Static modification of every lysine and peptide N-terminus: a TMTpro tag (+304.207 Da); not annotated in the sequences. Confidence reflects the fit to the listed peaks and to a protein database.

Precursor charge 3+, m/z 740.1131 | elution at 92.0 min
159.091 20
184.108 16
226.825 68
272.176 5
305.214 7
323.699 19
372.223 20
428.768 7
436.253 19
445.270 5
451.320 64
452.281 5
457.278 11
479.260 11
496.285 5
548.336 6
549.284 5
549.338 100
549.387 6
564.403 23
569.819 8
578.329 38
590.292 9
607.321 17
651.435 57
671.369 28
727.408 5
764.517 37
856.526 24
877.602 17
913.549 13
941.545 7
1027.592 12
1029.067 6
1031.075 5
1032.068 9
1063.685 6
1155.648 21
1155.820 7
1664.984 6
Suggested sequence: MLPPLGNQWIISIK (0.99)
Share of listed intensity explained: 60% | Order not shown by the fragments: P3-L5
Explained peaks:
549.338 → b2
451.320 → y1
651.435 → y3
764.517 → y4
856.526 → b5
564.403 → y2
1155.648 → b8
159.091 → imm(W)
436.253 → b1
607.321 → int. PPLGNQ
877.602 → y5
913.549 → b6
1027.592 → b7
479.260 → int. PPLGN
305.214 → cleaved tag
1063.685 → y6

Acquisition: The protease used was trypsin. Run on Orbitrap Fusion Lumos.